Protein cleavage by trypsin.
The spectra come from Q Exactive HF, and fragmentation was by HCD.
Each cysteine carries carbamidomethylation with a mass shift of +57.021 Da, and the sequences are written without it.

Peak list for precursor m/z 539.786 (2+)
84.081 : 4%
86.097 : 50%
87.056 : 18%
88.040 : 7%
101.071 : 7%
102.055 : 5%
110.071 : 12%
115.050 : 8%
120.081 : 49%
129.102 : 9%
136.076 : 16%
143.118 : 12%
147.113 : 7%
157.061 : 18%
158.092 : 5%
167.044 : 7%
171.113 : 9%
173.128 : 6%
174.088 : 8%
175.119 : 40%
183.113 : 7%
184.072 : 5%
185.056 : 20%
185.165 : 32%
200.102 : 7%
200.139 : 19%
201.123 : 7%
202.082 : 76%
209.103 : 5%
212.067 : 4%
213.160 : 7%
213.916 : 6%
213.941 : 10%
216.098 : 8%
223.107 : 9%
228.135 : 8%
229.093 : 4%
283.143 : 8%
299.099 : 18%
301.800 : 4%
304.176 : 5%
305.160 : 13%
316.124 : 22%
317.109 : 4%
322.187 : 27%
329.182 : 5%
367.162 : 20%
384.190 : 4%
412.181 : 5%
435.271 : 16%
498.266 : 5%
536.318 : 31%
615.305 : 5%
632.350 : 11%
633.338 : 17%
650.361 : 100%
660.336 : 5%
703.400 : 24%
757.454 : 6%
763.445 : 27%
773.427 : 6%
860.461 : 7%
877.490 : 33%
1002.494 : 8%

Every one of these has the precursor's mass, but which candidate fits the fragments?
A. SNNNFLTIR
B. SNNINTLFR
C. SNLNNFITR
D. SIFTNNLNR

Best fit: B
How many b and y ions match? 5 for A, 9 for B, 5 for C and 2 for D.

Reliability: near certain, 99%
Assignments: 175.119 [y1] | 322.187 [y2] | 435.271 [y3] | 536.318 [y4] | 650.361 [y5] | 763.445 [y6] | 877.490 [y7] | 202.082 [b2] | 316.124 [b3] | 158.092 [y1-NH3] | 304.176 [y2-H2O] | 305.160 [y2-NH3] | 632.350 [y5-H2O] | 633.338 [y5-NH3] | 860.461 [y7-NH3] | 184.072 [b2-H2O] | 185.056 [b2-NH3] | 299.099 [b3-NH3] | 412.181 [b4-NH3] | 174.088 [a2] | 200.139 [int NI-CO] | 216.098 [int NT] | 228.135 [int NI] | 229.093 [int NN] | 329.182 [int INT] | 86.097 [imm. L/I] | 87.056 [imm. N] | 120.081 [imm. F]